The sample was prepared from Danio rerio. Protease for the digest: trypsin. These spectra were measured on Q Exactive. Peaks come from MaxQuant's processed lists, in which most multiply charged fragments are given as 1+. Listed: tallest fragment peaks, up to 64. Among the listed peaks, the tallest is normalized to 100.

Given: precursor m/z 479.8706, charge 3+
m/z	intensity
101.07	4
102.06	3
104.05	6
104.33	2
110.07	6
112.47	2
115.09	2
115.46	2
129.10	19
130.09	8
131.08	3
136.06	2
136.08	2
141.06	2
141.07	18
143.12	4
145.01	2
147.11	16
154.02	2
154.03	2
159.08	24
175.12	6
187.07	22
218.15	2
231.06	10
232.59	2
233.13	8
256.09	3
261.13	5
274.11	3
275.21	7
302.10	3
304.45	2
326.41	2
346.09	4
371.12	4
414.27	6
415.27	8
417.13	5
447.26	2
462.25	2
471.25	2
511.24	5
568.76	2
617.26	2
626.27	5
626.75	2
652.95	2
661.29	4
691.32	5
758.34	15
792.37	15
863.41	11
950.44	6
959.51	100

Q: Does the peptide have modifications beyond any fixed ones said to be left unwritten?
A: Modifications to report: none.

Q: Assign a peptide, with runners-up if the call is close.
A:
1) ADDDASATEDGDKK [firm, 99%]

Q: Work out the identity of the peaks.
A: 102.06 = imm. E, 129.10 = y1-H2O, 130.09 = y1-NH3, 147.11 = y1, 159.08 = a2, 187.07 = b2, 274.11 = a3, 275.21 = y2, 302.10 = b3, 346.09 = internal DDD, 417.13 = b4, 447.26 = y4, 511.24 = y10 2+, 568.76 = y11 2+, 617.26 = y12-H2O 2+, 626.27 = y12 2+, 691.32 = y6, 792.37 = y7, 863.41 = y8, 950.44 = y9

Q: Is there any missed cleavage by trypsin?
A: 1, after K13.